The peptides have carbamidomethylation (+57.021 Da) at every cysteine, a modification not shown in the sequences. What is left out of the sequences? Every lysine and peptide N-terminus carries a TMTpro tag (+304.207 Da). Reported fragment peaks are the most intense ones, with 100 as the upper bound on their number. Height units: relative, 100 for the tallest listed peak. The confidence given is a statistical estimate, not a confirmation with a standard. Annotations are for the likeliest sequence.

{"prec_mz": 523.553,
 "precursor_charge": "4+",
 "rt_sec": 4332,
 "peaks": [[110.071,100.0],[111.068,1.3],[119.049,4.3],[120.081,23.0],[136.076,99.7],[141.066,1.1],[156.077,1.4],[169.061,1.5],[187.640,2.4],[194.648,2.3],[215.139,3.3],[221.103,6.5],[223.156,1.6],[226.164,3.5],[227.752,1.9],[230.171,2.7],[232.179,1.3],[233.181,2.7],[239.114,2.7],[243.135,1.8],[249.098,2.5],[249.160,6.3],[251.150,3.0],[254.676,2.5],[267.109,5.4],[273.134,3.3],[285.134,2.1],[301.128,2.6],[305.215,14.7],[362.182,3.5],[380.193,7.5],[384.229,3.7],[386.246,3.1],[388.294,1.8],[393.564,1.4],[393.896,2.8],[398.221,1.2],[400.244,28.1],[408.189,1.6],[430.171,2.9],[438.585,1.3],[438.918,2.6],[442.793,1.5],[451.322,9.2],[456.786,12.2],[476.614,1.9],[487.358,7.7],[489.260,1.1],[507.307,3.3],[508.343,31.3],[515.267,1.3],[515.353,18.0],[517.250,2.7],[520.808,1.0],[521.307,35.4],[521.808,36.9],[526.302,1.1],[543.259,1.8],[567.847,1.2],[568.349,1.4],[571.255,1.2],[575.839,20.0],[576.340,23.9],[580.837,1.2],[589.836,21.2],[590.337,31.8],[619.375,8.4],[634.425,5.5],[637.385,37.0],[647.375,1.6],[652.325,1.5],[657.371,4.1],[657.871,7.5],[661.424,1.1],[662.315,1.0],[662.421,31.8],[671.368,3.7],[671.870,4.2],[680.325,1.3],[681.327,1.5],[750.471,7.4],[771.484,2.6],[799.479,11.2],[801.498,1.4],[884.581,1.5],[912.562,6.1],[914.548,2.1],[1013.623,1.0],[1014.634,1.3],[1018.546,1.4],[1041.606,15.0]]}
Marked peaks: 451.322 y1 +K, 226.164 y1++, 508.343 y2 +G, 254.676 y2++, 637.385 y3 +E, 750.471 y4 +I, 515.353 b2 +PL, 662.421 b3 +F, 799.479 b4 +H, 400.244 b4++, 912.562 b5 +L, 456.786 b5++, 1041.606 b6 +E, 521.307 b6++, 589.836 b7++ +H, 393.564 b7+++, 671.368 b8++ +Y, 619.375 y3-H2O, 580.837 b7-H2O++, 487.358 a2, 634.425 a3, 771.484 a4, 215.139 internal LE-CO, 223.156 internal HL-CO, 239.114 internal EH-CO, 243.135 internal LE, 249.098 internal EH-H2O, 251.150 internal HL, 267.109 internal EH, 273.134 internal HY-CO, 285.134 internal FH, 301.128 internal HY, 362.182 internal HLE-H2O, 380.193 internal HLE, 398.221 internal LFH, 430.171 internal EHY, 517.250 internal HLEH, 543.259 internal LEHY, 110.071 imm. H, 120.081 imm. F, 136.076 imm. Y, 305.215 cleaved tag, 521.808 b6++ isotope, 671.870 b8++ isotope
Candidate sequences:
1. PLFHLEHYIEGK, probability 0.99
Molecular formula: C87[13C]14H153N19[15N]4O24
Calculated monoisotopic mass: 2090.1810 Da
Intensity explained: 79%
Backbone bonds with an ion: 10 of 11
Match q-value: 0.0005
Neutral mass: 2090.183 Da
Order not fixed by the main ion series: P1-L2

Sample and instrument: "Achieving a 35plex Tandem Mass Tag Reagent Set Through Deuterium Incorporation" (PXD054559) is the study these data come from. The sample comes from Homo sapiens. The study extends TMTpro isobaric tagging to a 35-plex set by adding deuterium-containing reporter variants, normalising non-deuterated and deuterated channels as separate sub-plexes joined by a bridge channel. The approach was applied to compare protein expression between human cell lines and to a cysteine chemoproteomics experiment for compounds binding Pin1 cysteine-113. Conditions of this sample: material: cells. Cleaved with trypsin. Fragmentation method: HCD.